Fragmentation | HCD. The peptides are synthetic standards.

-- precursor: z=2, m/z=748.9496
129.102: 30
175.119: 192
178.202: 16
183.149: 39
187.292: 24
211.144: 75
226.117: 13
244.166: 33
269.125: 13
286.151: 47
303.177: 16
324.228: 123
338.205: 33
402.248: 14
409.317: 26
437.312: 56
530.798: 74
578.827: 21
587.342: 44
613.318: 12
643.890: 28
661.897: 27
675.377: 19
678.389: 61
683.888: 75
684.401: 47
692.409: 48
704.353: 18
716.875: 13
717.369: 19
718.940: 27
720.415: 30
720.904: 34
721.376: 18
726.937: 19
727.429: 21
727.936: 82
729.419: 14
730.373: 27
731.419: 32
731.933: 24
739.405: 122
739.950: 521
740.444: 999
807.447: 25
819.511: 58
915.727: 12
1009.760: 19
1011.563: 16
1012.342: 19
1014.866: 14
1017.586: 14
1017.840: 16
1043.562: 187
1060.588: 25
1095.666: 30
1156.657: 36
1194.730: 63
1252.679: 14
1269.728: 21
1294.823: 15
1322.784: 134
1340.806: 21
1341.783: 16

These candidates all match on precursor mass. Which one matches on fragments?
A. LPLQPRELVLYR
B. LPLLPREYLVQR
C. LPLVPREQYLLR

LPLLPREYLVQR, choice B. For the b and y ions, the match counts are 8 for A, 18 for B and 8 for C.

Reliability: confident
Assignments:
y1	175.119
y2	303.177
y3	402.248
y5	678.389
y6	807.447
y8	1060.588
y8(2+)	530.798
y9(2+)	587.342
y10(2+)	643.890
y11(2+)	692.409
b2	211.144
b3	324.228
b4	437.312
b7	819.511
b9	1095.666
b10	1194.730
b11	1322.784
b11(2+)	661.897
y2-NH3	286.151
y8-NH3	1043.562
y9-NH3	1156.657
y9-NH3(2+)	578.827
y10-NH3	1269.728
y11-NH3(2+)	683.888
a2	183.149
a4	409.317
p-H2O(2+)	739.950
p-NH3(2+)	740.444